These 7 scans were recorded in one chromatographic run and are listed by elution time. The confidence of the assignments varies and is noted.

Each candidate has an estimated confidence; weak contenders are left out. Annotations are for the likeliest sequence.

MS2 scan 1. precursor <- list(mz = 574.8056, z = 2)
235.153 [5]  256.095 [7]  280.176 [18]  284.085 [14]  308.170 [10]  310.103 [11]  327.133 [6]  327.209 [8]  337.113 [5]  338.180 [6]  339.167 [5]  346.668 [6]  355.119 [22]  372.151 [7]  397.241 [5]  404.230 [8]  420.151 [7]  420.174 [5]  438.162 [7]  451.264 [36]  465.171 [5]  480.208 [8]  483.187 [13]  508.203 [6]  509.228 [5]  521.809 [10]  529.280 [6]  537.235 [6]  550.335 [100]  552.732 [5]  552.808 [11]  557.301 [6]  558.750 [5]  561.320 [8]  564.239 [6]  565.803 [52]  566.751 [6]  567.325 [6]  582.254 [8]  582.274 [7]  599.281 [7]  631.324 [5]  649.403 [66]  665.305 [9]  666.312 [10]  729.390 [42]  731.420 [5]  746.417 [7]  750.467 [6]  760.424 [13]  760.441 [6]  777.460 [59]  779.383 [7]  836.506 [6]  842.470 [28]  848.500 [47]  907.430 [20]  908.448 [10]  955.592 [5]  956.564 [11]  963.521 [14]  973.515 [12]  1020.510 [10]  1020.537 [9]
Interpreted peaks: 284.085 [b2-NH3] | 338.180 [y2] | 355.119 [b3-NH3] | 372.151 [b3] | 451.264 [y3] | 483.187 [b4-NH3] | 550.335 [y4] | 565.803 [precursor-H2O²⁺] | 582.254 [b5-NH3] | 599.281 [b5] | 649.403 [y5] | 760.441 [y6-NH3] | 777.460 [y6] | 848.500 [y7] | 963.521 [y8]
Peptide matches:
#1 (+57.02)-QDAQVVLYR (possible, 55%)

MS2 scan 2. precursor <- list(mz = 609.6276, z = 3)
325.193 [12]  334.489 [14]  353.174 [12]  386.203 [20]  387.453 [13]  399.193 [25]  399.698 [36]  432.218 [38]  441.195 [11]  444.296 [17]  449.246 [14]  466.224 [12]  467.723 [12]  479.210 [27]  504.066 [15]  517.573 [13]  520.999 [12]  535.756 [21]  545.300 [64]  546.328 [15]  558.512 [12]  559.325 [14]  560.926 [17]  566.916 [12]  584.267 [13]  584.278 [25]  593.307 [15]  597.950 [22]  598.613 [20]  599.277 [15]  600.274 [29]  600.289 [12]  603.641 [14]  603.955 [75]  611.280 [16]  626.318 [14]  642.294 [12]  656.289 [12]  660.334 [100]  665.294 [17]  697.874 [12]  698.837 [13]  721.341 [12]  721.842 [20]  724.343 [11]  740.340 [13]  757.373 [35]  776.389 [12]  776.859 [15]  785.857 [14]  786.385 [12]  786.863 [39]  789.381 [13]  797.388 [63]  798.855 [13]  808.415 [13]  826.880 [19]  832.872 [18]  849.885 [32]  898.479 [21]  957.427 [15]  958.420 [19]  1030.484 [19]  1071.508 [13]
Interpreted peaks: 386.203 [b3] | 399.193 [y6²⁺] | 432.218 [y3] | 479.210 [y7²⁺] | 535.756 [y8²⁺] | 545.300 [y4] | 584.278 [b9²⁺] | 600.274 [y9²⁺] | 603.955 [precursor-NH3³⁺] | 656.289 [y10-NH3²⁺] | 660.334 [y5] | 721.341 [y11²⁺] | 721.842 [y11²⁺ 13C] | 740.340 [b6-NH3] | 757.373 [b6] | 776.859 [y12-H2O²⁺] | 785.857 [y12²⁺] | 797.388 [y6] | 826.880 [b13²⁺] | 849.885 [y13²⁺] | 957.427 [y7] | 1030.484 [b8]
Peptide matches:
#1 KQELEEIC(+57.02)HDLE(+57.02)AR (likely, 70%)

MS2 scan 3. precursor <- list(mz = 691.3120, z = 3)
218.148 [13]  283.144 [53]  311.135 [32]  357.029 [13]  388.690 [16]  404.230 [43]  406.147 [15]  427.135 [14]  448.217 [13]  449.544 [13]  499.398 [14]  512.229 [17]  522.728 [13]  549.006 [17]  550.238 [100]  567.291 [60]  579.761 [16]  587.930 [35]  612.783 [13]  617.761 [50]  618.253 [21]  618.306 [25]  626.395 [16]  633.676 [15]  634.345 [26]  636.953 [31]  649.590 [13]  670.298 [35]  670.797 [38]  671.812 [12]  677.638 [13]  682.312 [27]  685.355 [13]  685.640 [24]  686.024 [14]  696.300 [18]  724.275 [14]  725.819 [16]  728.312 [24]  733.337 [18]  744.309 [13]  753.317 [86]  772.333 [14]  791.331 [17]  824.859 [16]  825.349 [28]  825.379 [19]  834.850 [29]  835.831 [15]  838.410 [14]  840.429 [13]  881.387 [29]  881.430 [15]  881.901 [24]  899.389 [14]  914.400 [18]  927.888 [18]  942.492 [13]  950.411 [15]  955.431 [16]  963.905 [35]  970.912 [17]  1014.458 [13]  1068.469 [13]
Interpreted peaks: 218.148 [y2] | 283.144 [a2] | 311.135 [b2] | 404.230 [y3] | 550.238 [y13³⁺] | 567.291 [y4] | 587.930 [y14³⁺] | 612.783 [y10²⁺] | 617.761 [b9²⁺] | 618.306 [b4] | 636.953 [y15³⁺] | 670.298 [y11²⁺] | 670.797 [y11²⁺ 13C] | 682.312 [y5] | 685.640 [precursor-NH3³⁺] | 733.337 [b5] | 744.309 [b12-H2O²⁺] | 753.317 [b12²⁺] | 824.859 [y13²⁺] | 834.850 [b13²⁺] | 838.410 [y7] | 881.387 [y14²⁺] | 927.888 [b14²⁺] | 1068.469 [y9]
Peptide matches:
#1 YFLH(+57.02)DDRDDGVDYWAK (likely, 65%)
#2 YFLHD(+57.02)DRDDGVDYWAK (unlikely, 5%)
#3 (+57.02)-YFLHDDRDDGVDYWAK (unlikely, 5%)

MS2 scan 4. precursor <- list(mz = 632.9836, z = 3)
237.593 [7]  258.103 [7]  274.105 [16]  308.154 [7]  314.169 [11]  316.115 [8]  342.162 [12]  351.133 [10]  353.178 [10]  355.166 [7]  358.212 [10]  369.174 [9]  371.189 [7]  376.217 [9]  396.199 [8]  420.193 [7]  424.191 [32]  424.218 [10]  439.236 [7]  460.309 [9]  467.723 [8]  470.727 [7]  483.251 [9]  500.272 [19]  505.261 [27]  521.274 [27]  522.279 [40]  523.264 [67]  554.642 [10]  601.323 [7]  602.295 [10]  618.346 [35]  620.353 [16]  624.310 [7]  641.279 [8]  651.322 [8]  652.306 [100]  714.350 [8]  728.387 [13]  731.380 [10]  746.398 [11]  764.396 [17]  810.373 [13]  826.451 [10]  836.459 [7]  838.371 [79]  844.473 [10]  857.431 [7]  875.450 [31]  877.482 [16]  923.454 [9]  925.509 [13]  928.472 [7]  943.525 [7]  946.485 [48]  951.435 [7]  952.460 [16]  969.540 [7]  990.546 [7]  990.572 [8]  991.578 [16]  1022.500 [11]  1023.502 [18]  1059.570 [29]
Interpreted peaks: 314.169 [internal LAE] | 316.115 [internal EE(+57.02)] | 358.212 [y3-H2O] | 376.217 [y3] | 396.199 [a4] | 424.191 [b4] | 467.723 [b8-NH3²⁺] | 505.261 [y4] | 523.264 [b5] | 601.323 [y5-NH3] | 618.346 [y5] | 624.310 [a6] | 652.306 [b6] | 728.387 [y6-H2O] | 746.398 [y6] | 810.373 [a7] | 838.371 [b7] | 857.431 [y7-H2O] | 875.450 [y7] | 928.472 [y8-H2O] | 946.485 [y8] | 1022.500 [b9] | 1059.570 [y9]
Peptide matches:
#1 HSQAVEE(+57.02)LAEQLEQTK (likely, 70%)

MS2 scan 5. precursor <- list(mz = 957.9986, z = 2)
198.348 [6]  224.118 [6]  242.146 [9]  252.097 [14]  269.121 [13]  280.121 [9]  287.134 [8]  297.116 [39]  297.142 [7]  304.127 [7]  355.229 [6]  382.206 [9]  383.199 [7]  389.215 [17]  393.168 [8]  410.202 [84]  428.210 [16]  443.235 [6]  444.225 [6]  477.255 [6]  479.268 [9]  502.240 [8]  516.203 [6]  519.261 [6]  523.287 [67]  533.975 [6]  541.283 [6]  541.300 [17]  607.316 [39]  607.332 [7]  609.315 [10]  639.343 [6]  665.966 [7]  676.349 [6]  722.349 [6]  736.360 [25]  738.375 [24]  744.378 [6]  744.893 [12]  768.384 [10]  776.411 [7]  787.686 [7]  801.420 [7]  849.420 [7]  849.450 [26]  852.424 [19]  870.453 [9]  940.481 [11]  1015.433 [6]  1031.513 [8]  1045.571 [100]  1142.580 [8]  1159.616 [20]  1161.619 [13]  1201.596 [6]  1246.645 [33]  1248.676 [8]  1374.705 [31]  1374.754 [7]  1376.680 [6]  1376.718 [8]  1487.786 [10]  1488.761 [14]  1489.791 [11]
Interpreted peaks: 287.134 [a2] | 297.116 [b2-H2O] | 389.215 [y4] | 410.202 [b3-H2O] | 428.210 [b3] | 519.261 [y5-NH3] | 523.287 [y10²⁺] | 541.300 [b4] | 607.316 [y6] | 736.360 [y7] | 738.375 [b6-H2O] | 849.450 [y8] | 852.424 [b7-H2O] | 1045.571 [y10] | 1142.580 [y11-NH3] | 1159.616 [y11] | 1161.619 [b10-H2O] | 1246.645 [y12] | 1374.705 [y13] | 1487.786 [y14]
Peptide matches:
#1 (+57.02)-EQLLQSNPVLEAFGNAK (possible, 55%)
#2 E(+57.02)QLLQSNPVLEAFGNAK (unlikely, 15%)

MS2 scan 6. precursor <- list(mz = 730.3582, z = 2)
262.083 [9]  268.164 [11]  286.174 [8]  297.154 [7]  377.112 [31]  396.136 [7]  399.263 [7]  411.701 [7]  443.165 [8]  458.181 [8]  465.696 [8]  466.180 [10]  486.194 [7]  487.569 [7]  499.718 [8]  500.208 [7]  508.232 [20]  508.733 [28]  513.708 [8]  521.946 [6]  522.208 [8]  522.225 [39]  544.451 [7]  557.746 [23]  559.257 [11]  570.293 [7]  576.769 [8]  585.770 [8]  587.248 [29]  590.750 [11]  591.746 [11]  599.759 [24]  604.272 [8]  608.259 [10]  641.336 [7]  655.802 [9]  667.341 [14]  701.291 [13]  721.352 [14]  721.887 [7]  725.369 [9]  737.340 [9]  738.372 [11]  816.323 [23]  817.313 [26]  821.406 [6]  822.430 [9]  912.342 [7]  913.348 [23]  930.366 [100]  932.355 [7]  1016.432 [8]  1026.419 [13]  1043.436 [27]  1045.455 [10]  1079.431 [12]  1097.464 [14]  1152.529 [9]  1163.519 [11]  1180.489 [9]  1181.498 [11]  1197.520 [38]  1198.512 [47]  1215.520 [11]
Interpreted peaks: 262.083 [b2] | 268.164 [internal IAT-H2O] | 286.174 [internal IAT] | 377.112 [b3] | 399.263 [y4-H2O] | 559.257 [a5] | 587.248 [b5] | 667.341 [internal PLNDNI] | 701.291 [b6] | 721.352 [precursor-H2O²⁺] | 816.323 [b7] | 912.342 [b8-H2O] | 913.348 [b8-NH3] | 930.366 [b8] | 1026.419 [b9-NH3] | 1043.436 [b9] | 1097.464 [b10-NH3] | 1197.520 [b11-H2O] | 1198.512 [b11-NH3] | 1215.520 [b11]
Peptide matches:
#1 NM(+15.99)DPLNDNIATLL (confident, 99%)
Modified residues: oxidation on M2; Intensity explained: 48%; Bonds covered: 8 of 12; From protein: Myosin-9 (MYH9, P35579); Protein's organism: Homo sapiens

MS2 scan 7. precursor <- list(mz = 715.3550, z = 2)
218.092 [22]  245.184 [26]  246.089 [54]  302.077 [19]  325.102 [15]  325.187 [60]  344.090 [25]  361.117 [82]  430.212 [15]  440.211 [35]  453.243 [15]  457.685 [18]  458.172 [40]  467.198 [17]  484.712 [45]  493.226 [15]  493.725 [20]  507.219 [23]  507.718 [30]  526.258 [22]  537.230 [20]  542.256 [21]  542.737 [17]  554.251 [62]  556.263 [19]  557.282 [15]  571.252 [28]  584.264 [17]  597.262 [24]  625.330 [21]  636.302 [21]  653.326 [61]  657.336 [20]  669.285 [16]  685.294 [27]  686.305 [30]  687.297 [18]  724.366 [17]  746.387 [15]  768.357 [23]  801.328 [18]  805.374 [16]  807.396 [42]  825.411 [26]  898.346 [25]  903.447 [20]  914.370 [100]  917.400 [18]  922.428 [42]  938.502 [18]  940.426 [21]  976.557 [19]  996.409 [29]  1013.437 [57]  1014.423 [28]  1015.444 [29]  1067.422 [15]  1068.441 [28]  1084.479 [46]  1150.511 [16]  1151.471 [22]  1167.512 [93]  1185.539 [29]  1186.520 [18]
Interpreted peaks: 218.092 [a2] | 245.184 [y2] | 246.089 [b2] | 325.187 [internal PLN] | 344.090 [b3-NH3] | 361.117 [b3] | 440.211 [internal DPLN] | 458.172 [b4] | 571.252 [b5] | 653.326 [internal PLNDNV] | 685.294 [b6] | 914.370 [b8] | 996.409 [b9-NH3] | 1013.437 [b9] | 1084.479 [b10] | 1167.512 [b11-H2O] | 1185.539 [b11]
Peptide matches:
#1 NMDPLNDNVATLL (confident, 99%)
Modified residues: none; Intensity explained: 44%; Bonds covered: 9 of 12; From protein: Myosin-10 (MYH10, P35580); Protein's organism: Homo sapiens

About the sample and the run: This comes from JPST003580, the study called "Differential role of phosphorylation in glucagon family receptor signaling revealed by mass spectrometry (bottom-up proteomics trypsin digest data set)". Source species: Homo sapiens. Sample conditions: strain: FreeStyle 293-F; material: cells; treatment: glucagon (1-29); dose: 1 µM; time: 10 min. Enzyme used for proteolysis: trypsin.